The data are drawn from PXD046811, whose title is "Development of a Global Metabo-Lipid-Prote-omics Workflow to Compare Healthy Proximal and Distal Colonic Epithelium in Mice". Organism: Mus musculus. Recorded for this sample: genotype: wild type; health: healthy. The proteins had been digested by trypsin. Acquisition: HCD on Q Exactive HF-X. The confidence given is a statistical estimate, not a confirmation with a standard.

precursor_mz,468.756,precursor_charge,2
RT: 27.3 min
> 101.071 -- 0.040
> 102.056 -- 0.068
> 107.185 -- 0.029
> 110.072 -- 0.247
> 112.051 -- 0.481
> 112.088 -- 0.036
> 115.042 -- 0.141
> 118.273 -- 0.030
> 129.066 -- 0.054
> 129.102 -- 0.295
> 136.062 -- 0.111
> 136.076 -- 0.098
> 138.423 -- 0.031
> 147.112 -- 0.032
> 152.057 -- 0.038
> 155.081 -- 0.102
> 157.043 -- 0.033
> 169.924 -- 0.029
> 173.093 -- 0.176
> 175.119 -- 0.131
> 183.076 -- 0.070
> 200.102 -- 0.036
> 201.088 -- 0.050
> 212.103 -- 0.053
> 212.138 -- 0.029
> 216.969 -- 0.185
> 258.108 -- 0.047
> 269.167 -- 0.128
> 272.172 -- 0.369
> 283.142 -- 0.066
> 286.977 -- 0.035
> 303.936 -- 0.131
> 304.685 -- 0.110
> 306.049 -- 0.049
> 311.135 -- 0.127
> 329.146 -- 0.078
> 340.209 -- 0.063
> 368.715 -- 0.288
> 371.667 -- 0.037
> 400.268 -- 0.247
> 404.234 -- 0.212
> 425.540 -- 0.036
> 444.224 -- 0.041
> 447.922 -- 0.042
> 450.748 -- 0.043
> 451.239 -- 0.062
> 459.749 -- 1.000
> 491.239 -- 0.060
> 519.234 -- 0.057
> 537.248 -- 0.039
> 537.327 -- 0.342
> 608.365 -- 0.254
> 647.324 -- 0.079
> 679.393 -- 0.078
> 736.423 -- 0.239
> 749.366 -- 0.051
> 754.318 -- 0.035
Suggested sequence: EAGAAHKPR
ID confidence: 0.99
Other contenders: none found
Chemical formula: C39H65N15O12; Matched intensity: 64%; Order taken from the database: none
Peak labels: 101.071 is internal AG-CO, 102.056 is a1, 110.072 is imm H, 112.088 is imm R-NH3, 129.066 is internal AG, 173.093 is a2, 175.119 is y1, 183.076 is b2-H2O, 200.102 is internal AGA, 201.088 is b2, 258.108 is b3, 269.167 is y4++, 272.172 is y2, 304.685 is y5++, 311.135 is b4-H2O, 329.146 is b4, 368.715 is y7++, 400.268 is y3, 404.234 is y8++, 459.749 is parent-H2O++, 519.234 is b6-H2O, 537.248 is b6, 537.327 is y4, 608.365 is y5, 647.324 is b7-H2O, 736.423 is y7